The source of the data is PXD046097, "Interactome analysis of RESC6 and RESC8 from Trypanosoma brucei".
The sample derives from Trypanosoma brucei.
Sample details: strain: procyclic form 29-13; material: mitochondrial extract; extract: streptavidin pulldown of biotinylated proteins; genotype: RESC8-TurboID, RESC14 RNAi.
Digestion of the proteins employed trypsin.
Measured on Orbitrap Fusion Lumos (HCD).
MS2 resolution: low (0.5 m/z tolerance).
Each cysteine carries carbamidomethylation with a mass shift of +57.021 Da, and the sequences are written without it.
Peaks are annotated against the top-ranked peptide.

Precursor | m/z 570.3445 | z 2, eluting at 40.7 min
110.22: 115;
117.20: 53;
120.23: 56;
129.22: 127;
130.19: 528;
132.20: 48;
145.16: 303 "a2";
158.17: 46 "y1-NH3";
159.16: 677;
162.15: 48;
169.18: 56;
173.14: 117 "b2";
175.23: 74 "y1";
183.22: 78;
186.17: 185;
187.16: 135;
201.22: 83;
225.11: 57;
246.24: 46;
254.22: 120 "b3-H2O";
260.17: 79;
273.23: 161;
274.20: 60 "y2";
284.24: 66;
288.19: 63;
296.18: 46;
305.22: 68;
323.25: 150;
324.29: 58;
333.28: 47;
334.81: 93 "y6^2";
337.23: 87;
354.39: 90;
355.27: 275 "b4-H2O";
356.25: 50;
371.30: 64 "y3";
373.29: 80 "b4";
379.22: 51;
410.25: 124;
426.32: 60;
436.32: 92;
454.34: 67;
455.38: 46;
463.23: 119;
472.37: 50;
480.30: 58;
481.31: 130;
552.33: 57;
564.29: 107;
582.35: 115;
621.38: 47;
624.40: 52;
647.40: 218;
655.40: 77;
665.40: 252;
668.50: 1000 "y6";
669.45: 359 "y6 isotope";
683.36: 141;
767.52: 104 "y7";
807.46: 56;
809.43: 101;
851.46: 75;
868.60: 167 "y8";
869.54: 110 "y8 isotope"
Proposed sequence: ATVTVPVTPVR (99%)
Elemental formula: C51H90N14O15; Mass error: +3.0 ppm; Bond coverage: 7 of 10; Protein match: REH2 DRSM domain-containing protein (Tb03.26J7.370, Q580M1); Protein positions: 551-561; Neutral mass: 1138.674 Da